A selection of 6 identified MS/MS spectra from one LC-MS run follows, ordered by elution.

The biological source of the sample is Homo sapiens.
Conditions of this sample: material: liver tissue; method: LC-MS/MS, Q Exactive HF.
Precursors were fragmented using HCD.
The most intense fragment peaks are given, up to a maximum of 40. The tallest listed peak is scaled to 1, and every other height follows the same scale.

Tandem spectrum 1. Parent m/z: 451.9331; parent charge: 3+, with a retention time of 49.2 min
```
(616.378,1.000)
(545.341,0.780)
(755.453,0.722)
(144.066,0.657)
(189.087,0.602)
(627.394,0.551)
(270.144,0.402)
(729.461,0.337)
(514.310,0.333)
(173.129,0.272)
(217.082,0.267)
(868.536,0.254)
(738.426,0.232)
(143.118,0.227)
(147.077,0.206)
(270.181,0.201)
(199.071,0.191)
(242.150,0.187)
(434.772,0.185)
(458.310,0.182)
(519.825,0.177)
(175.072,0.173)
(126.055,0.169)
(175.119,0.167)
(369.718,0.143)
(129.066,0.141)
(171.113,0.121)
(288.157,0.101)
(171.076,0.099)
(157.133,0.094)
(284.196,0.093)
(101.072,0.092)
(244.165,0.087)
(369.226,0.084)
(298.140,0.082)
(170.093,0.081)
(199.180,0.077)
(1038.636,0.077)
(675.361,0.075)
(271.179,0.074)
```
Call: N[Deamidated]TVGLIQLNRPK
Chance of being right: 0.99
Molecular formula: C59H104N18O18
Calculated monoisotopic mass: 1352.7776 Da
From protein: Enoyl-CoA hydratase, mitochondrial (ECHS1, P30084)
Marked peaks: 101.072 (immonium Q), 143.118 (internal-GL-CO), 171.113 (internal-GL), 189.087 (a(2)), 199.071 (b(2)-H2O), 217.082 (b(2)), 242.150 (internal-IQ), 244.165 (y(2)), 270.181 (internal-VGL), 284.196 (internal-GLI), 288.157 (a(3)), 298.140 (b(3)-H2O), 369.718 (y(6)-NH3^2), 434.772 (y(7)^2), 514.310 (y(4)), 519.825 (y(9)^2), 627.394 (y(5)), 738.426 (y(6)-NH3), 755.453 (y(6)), 868.536 (y(7)), 1038.636 (y(9))

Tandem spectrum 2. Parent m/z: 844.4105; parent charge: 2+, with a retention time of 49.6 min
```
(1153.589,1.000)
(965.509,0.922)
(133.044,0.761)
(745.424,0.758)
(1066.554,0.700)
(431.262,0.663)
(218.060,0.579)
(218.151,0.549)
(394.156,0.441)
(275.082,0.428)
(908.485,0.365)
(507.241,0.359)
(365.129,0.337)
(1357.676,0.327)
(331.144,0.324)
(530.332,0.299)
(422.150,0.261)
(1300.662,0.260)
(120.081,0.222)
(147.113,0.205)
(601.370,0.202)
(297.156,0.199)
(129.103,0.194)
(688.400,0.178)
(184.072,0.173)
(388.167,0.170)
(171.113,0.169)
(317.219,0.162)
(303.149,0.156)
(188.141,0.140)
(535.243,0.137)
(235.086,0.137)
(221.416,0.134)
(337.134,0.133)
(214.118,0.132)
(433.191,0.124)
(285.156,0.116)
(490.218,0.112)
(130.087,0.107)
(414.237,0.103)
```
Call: IGC[Carbamidomethyl]GFSTGYGSAVNVAK
Chance of being right: 0.99
Molecular formula: C73H114N20O24S
Calculated monoisotopic mass: 1686.8036 Da
Marked peaks: 120.081 (immonium F), 129.103 (y(1)-H2O), 130.087 (y(1)-NH3), 133.044 (immonium C(cam)), 147.113 (y(1)), 171.113 (b(2)), 214.118 (internal-VN), 218.060 (internal-GC[Carbamidomethyl]), 218.151 (y(2)), 275.082 (internal-GC[Carbamidomethyl]G), 285.156 (internal-AVN), 303.149 (a(3)), 317.219 (y(3)), 331.144 (b(3)), 365.129 (internal-C[Carbamidomethyl]GF), 388.167 (b(4)), 414.237 (y(4)-NH3), 422.150 (internal-GC[Carbamidomethyl]GF), 431.262 (y(4)), 530.332 (y(5)), 601.370 (y(6)), 688.400 (y(7)), 745.424 (y(8)), 908.485 (y(9)), 965.509 (y(10)), 1066.554 (y(11)), 1153.589 (y(12)), 1300.662 (y(13)), 1357.676 (y(14))

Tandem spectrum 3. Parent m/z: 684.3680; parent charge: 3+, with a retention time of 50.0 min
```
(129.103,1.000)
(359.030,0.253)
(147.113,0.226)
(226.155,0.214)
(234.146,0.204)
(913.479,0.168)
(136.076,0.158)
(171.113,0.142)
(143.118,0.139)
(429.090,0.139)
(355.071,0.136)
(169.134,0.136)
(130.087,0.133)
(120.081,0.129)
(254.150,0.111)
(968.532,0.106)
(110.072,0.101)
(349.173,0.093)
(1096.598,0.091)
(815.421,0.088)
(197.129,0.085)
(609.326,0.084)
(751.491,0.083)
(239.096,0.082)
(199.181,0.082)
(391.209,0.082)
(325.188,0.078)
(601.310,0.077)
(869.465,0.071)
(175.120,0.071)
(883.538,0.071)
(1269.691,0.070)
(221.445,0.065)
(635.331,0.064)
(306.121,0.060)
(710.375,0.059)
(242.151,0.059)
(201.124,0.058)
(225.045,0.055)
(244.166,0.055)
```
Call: PKPVGALAGHQDGITFIDSK
Chance of being right: 0.90
Molecular formula: C92H147N25O28
Calculated monoisotopic mass: 2050.0847 Da
From protein: DDB1- and CUL4-associated factor 11 (DCAF11, Q8TEB1)
Marked peaks: 110.072 (immonium H), 120.081 (immonium F), 129.103 (y(1)-H2O), 130.087 (y(1)-NH3), 147.113 (y(1)), 226.155 (b(2)), 234.146 (y(2)), 242.151 (internal-GAL), 254.150 (internal-PVG), 325.188 (internal-PVGA), 349.173 (y(3)), 609.326 (y(5)), 710.375 (y(6)), 815.421 (y(16)^2), 913.479 (y(18)^2)

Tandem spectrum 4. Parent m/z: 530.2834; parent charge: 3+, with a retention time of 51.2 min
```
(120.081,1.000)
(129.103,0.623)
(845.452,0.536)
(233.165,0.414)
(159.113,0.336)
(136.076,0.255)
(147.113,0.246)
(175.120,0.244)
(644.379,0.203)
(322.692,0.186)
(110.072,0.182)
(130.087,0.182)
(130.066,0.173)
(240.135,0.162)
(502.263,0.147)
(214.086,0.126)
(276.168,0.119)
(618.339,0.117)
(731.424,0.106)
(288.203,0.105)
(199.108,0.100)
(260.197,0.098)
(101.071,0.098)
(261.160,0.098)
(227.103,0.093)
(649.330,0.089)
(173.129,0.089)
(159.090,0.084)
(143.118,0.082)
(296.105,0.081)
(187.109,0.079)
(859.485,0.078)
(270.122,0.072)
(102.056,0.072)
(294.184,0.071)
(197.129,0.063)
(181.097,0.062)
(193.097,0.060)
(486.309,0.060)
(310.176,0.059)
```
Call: FIEPQ[Deamidated]KPVFPETR
Chance of being right: 0.98
Molecular formula: C75H113N17O21
Calculated monoisotopic mass: 1587.8297 Da
From protein: Chromosome alignment-maintaining phosphoprotein 1 (CHAMP1, Q96JM3)
Marked peaks: 102.056 (immonium E), 120.081 (immonium F), 175.120 (y(1)), 233.165 (a(2)), 261.160 (b(2)), 276.168 (y(2)), 502.263 (y(4)), 649.330 (y(5)), 845.452 (y(7))

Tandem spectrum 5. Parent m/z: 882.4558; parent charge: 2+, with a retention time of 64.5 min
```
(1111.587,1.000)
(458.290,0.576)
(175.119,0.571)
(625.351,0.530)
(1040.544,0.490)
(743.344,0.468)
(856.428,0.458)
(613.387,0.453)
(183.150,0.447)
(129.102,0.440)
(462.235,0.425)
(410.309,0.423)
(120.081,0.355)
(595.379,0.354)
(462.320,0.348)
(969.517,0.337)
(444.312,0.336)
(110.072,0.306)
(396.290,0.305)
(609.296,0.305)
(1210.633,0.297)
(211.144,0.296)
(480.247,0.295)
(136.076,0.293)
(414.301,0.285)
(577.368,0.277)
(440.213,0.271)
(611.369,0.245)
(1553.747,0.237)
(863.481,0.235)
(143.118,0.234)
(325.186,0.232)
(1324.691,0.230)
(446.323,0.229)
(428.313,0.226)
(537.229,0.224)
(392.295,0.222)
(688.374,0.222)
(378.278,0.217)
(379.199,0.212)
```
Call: PLNDNVAALLHQSTDR
Chance of being right: 0.99
Molecular formula: C74H122N24O26
Calculated monoisotopic mass: 1762.8962 Da
From protein: Myosin-14 (MYH14, Q7Z406)
Marked peaks: 110.072 (immonium H), 175.119 (y(1)), 183.150 (a(2)), 211.144 (b(2)), 325.186 (b(3)), 440.213 (b(4)), 537.229 (b(5)-NH3), 743.344 (y(6)), 856.428 (y(7)), 969.517 (y(8)), 1040.544 (y(9)), 1111.587 (y(10)), 1210.633 (y(11)), 1324.691 (y(12)), 1553.747 (y(14))

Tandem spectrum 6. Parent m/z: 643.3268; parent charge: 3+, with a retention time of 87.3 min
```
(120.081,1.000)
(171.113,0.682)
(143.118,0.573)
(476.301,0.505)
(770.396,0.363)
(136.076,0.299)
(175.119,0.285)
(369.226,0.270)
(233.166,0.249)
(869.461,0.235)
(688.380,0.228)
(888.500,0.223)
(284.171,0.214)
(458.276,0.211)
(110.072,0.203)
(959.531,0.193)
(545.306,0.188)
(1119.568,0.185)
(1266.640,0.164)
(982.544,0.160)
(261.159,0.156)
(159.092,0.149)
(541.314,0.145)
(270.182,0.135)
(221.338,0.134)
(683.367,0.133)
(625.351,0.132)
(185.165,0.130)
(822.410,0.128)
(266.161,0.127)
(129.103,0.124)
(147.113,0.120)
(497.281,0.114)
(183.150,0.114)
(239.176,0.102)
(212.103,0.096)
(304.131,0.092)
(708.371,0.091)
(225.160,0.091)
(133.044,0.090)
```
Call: VAVASSFFC[Carbamidomethyl]ASLFSAVHK
Chance of being right: 0.99
Molecular formula: C89H134N22O24S
Calculated monoisotopic mass: 1926.9662 Da
From protein: Erlin-2 (ERLIN2, O94905)
Marked peaks: 110.072 (immonium H), 120.081 (immonium F), 129.103 (y(1)-H2O), 133.044 (immonium C(cam)), 143.118 (a(2)), 147.113 (y(1)), 171.113 (b(2)), 233.166 (internal-LF-CO), 261.159 (internal-LF), 266.161 (y(2)-H2O), 270.182 (b(3)), 284.171 (y(2)), 497.281 (b(6)-H2O), 541.314 (y(5)), 688.380 (y(6)), 888.500 (y(8)), 959.531 (y(9)), 1119.568 (y(10)), 1266.640 (y(11))
Probable second peptide in the scan: LPNGLVIASLENYSPVSR [z=3] - 175.119 (y(1)), 458.276 (y(4)), 545.306 (y(5)), 708.371 (y(6)), 822.410 (y(7))